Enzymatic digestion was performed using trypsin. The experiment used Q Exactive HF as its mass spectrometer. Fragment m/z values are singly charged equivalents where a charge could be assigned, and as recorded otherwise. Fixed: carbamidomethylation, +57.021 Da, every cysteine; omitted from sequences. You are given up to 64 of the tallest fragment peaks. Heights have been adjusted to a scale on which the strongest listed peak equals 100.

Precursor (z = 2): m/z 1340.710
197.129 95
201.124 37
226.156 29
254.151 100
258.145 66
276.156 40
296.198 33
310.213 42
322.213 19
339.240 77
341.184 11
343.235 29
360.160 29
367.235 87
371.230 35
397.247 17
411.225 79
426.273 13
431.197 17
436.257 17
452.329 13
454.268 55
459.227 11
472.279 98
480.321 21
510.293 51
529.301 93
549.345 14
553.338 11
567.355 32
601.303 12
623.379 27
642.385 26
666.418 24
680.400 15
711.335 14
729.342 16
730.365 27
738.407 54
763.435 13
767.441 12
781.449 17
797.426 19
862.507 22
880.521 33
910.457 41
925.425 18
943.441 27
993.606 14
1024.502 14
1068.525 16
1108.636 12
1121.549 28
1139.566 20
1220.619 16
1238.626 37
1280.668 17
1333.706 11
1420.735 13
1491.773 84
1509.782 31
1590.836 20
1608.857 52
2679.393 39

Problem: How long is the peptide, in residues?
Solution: Number of residues: 28.

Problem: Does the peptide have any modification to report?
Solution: No, none to report.

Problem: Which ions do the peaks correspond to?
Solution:
254.151  internal-GPV
472.279  y5
197.129  internal-PV
529.301  y6
367.235  internal-GLPV
1491.773  b16-H2O
411.225  internal-PVVD
258.145  b3
454.268  y5-H2O
1608.857  b17
510.293  internal-PVVDV
310.213  internal-LPV
276.156  y3
201.124  b2
371.230  b4
296.198  internal-PVV
880.521  b9
567.355  b6
1509.782  b16
343.235  a4
360.160  internal-LMD
623.379  internal-PVVDVL
642.385  y7
666.418  b7
862.507  b9-H2O
1590.836  b17-H2O
397.247  internal-PVLS
1280.668  b13
431.197  internal-LMDA
781.449  b8
993.606  b10
549.345  b6-H2O
1420.735  b15-H2O
763.435  b8-H2O
1108.636  b11
459.227  internal-VLMD

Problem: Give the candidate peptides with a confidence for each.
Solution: SLGLPVVDVLDGDGTAVLMDALGPVLSG
Estimated probability: 0.99

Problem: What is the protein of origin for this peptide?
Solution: DUF1611 domain-containing protein (SRIMR7_33125, A0ABY3Z9L2), residues 330 to 357.

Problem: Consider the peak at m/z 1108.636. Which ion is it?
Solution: The ion b11 gives the peak at m/z 1108.636; it corresponds to the first 11 residues (SLGLPVVDVLD), charge 1+.

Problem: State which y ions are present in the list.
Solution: y3, y5, y6 and y7.